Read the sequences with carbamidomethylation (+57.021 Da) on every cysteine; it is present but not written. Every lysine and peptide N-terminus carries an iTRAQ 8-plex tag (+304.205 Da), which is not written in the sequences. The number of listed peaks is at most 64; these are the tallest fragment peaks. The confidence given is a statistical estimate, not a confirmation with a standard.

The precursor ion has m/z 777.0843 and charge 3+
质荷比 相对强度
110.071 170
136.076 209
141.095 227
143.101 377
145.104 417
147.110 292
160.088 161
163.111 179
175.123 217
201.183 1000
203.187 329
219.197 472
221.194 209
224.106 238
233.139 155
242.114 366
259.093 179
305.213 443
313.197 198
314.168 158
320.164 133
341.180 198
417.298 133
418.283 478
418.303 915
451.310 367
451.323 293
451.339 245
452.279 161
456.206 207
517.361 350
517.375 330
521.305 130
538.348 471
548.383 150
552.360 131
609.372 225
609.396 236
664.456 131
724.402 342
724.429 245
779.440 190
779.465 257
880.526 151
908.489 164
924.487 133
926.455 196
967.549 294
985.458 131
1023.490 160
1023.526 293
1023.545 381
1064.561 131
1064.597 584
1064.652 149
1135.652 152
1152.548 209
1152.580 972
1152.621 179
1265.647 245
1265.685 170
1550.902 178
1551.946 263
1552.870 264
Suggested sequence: IVFDEDEIPSGVDASK [99%]
Chemical formula: C89[13C]14H165N23[15N]2O35
Error: +0.0 ppm
Intensity explained: 37%
Backbone bonds with an ion: 13 of 15
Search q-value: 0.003
Observed mass: 2328.231 Da
Order not shown by the fragments: F3-D4, G11-V12
Peak labels: b7 1152.580 | b1 418.303 | y8 1064.597 | y2 538.348 | whole tag 305.213 | int PSG 242.114 | b2 517.361 | y4 724.402 | y7 967.549 | y1 451.323 | b6 1023.526 | b4 779.465 | b8 1265.647 | int PSG-H2O 224.106 | y3 609.396 | b5 908.489 | y6 880.526

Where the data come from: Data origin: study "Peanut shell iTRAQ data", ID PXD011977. The sample analysed here came from Arachis hypogaea. Experimental condition: run type: fraction series; material: shell; extract: high-pH reversed-phase peptide fraction; itraq channels: mixed treatment conditions. Digested with trypsin. Note that the instrument was TripleTOF 5600.